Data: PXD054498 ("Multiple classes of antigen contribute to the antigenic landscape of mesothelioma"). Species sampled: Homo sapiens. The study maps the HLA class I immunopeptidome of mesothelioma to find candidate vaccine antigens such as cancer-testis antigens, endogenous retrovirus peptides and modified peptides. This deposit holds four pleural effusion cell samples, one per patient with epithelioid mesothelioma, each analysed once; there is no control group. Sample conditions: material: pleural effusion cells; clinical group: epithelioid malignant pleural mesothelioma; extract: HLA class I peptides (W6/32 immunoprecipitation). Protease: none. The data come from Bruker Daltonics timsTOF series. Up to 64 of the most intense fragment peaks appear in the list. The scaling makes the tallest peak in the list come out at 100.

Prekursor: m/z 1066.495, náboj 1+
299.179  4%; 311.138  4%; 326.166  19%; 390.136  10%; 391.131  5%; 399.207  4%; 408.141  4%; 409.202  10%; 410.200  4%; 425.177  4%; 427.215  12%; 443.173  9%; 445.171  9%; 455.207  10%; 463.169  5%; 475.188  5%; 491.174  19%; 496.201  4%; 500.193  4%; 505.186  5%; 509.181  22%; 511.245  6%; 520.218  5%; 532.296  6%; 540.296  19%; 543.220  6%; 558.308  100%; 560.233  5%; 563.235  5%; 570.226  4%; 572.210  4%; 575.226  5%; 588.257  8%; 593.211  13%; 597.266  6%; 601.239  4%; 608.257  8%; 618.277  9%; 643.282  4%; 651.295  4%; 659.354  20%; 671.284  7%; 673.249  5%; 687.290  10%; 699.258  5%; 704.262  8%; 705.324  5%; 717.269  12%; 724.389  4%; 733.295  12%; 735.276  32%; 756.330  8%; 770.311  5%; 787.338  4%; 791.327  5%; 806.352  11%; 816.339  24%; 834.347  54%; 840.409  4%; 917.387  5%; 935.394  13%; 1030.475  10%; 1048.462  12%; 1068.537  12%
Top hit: EYDTPEVTL [confident]
Monoisotopic mass: 1065.4866 Da; Intensity explained: 57%; Cleavages seen: 5 of 8; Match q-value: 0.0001; Protein match: Caspase recruitment domain-containing protein 6 (CARD6, Q9BX69); Species: Homo sapiens; Order not fixed by the main ion series: E1-D3, P5-E6
Peak identities:
326.17: int(PEV)
408.14: b3
427.22: int(TPEV)
443.17: int(DTPE)
491.17: b4-H2O
509.18: b4
540.30: y5-H2O
558.31: y5
659.35: y6
717.27: b6-H2O
735.28: b6
806.35: a7
816.34: b7-H2O
834.35: b7
917.39: b8-H2O
935.39: b8
1048.46: precursor-H2O